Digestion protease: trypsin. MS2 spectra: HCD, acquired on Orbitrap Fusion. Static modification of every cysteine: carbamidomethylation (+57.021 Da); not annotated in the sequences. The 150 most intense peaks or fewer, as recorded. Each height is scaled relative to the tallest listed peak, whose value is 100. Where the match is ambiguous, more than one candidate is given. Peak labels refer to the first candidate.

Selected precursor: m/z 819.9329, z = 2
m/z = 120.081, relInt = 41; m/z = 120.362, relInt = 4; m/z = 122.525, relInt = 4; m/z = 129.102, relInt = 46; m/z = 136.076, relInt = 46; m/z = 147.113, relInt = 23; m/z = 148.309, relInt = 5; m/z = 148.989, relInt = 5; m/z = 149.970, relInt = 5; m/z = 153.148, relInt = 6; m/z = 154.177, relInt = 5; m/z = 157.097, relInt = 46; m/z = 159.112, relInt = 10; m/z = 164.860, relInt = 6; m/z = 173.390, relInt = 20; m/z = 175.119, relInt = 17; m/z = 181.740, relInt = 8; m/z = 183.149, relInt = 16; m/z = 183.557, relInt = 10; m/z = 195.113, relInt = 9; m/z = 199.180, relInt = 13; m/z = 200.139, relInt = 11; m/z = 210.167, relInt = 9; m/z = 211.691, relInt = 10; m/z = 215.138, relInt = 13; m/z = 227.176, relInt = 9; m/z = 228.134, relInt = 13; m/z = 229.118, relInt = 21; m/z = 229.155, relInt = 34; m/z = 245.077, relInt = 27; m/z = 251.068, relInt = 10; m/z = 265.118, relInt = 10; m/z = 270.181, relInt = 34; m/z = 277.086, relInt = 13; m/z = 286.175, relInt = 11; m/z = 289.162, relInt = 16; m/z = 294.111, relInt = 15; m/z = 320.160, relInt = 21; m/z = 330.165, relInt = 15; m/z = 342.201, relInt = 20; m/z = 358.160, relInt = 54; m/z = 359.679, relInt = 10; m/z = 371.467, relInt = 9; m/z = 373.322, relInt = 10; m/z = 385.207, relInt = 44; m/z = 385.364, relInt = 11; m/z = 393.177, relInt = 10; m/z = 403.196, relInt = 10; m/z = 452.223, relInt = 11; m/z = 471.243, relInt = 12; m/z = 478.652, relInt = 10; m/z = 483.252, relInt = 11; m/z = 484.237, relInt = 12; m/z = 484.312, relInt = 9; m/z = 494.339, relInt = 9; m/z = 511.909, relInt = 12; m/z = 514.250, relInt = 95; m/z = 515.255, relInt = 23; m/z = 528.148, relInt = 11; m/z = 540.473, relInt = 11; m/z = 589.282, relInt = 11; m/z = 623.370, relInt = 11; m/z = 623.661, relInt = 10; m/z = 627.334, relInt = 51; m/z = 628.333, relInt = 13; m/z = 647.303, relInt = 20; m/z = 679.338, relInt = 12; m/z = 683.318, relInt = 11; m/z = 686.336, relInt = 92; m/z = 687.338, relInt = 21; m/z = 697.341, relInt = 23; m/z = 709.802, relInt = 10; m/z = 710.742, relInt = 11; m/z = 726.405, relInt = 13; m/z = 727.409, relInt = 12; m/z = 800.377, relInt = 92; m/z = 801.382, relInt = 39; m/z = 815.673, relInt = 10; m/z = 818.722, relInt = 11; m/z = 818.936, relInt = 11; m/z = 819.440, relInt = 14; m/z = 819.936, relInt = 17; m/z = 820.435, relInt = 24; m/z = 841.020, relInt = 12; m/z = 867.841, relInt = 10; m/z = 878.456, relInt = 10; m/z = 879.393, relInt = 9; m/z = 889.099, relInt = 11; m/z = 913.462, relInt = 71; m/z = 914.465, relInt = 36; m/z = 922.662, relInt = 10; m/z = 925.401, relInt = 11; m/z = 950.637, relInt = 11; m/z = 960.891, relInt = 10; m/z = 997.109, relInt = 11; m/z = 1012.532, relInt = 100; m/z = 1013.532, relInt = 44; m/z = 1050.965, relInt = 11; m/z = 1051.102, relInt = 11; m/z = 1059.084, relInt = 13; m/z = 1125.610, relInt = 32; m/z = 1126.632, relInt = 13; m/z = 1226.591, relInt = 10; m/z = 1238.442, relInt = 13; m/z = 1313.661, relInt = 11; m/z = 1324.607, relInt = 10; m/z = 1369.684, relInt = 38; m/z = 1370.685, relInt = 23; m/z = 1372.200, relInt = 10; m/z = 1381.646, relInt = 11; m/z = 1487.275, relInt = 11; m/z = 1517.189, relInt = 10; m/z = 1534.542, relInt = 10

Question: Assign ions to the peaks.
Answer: 175.119 [y1], 289.162 [y2], 452.223 [y3], 589.282 [y4], 686.336 [y5], 800.377 [y6], 913.462 [y7], 1012.532 [y8], 1125.610 [y9], 1369.684 [y11], 157.097 [b1], 270.181 [b2], 385.207 [b3], 514.250 [b4], 627.334 [b5], 726.405 [b6], 129.102 [a1], 819.936 [precursor^2+], 200.139 [int. IN-CO], 228.134 [int. IN], 229.118 [int. ID], 245.077 [int. DE], 342.201 [int. EIV], 358.160 [int. IDE], 471.243 [int. IDEI], 136.076 [imm(Y)], 515.255 [b4 isotope], 628.333 [b5 isotope], 687.338 [y5 isotope], 727.409 [b6 isotope], 801.382 [y6 isotope], 820.435 [precursor^2+ isotope], 914.465 [y7 isotope], 1013.532 [y8 isotope], 1370.685 [y11 isotope]

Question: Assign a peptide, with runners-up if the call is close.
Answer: (carb)-LIDEIVINPHYNR
ID confidence: fairly high
Alternatives: none close

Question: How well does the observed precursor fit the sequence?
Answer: Calculated m/z: 819.9336; error: -0.8 ppm.